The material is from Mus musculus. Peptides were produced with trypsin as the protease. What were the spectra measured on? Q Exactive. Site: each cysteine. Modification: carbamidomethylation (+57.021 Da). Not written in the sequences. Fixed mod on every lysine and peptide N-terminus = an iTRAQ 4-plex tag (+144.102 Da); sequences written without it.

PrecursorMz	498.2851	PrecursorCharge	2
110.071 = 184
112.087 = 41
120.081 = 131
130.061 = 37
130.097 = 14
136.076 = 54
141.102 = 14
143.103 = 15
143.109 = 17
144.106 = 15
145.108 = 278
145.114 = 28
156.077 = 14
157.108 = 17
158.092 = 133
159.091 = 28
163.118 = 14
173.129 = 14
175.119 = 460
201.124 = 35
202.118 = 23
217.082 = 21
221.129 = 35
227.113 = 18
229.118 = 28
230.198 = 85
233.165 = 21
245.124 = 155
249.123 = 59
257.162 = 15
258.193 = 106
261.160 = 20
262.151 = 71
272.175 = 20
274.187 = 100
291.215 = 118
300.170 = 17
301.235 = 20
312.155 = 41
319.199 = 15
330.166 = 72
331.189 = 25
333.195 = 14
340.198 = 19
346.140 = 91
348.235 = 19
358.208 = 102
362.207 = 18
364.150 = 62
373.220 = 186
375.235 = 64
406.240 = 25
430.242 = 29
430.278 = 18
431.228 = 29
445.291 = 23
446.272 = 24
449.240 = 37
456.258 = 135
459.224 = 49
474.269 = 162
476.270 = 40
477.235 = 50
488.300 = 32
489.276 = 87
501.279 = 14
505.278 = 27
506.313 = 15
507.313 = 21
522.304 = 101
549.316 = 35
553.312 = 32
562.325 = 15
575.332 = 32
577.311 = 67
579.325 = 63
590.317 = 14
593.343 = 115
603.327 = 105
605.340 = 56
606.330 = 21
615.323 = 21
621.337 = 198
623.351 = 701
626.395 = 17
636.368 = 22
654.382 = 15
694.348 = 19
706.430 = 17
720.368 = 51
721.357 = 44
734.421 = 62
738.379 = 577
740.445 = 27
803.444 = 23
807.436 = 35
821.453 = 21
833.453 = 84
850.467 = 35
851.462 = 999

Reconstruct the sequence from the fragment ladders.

The precursor m/z of 498.2851 at charge 2+ translates to a neutral mass of 994.556 Da.

Beginning at water plus a proton (19.018), read the y ions from the C-terminus:
y1 175.119: +156.101 = R
y2 262.151: +87.032 = S
y3 375.235: +113.084 = L/I
y4 522.304: +147.069 = F
y5 623.351: +101.047 = T
y6 738.379: +115.028 = D
From the last y ion to the intact peptide (MH+): 257.18 = L/I with the terminal +144.10

From the N-terminus, the b series, with one proton (1.007) as its origin:
b1 258.193: +257.186 = L/I with the terminal +144.10
b2 373.220: +115.027 = D
b3 474.269: +101.049 = T
b4 621.337: +147.068 = F
b5 734.421: +113.084 = L/I
b6 821.453: +87.032 = S
Remaining mass between the last b ion and MH+ - H2O: 156.10 = R

The peptide in the match is LDTFLSR, at 994.557 Da by calculation. Caveat: nothing in these steps tells L from I.

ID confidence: high, 99%
Peak annotations:
112.087 → imm. R-NH3
120.081 → imm. F
145.108 → whole tag
157.108 → y1-H2O
158.092 → y1-NH3
173.129 → LS-CO internal
175.119 → y1
201.124 → LS internal
217.082 → DT internal
221.129 → TF-CO internal
230.198 → a1
233.165 → FL-CO internal
245.124 → y2-NH3
249.123 → TF internal
258.193 → b1
261.160 → FL internal
262.151 → y2
346.140 → DTF-H2O internal
358.208 → y3-NH3
362.207 → TFL internal
364.150 → DTF internal
373.220 → b2
375.235 → y3
446.272 → a3
449.240 → TFLS internal
456.258 → b3-H2O
474.269 → b3
477.235 → DTFL internal
489.276 → precursor-H2O++
505.278 → y4-NH3
522.304 → y4
593.343 → a4
603.327 → b4-H2O
605.340 → y5-H2O
606.330 → y5-NH3
621.337 → b4
623.351 → y5
706.430 → a5
720.368 → y6-H2O
721.357 → y6-NH3
734.421 → b5
738.379 → y6
803.444 → b6-H2O
821.453 → b6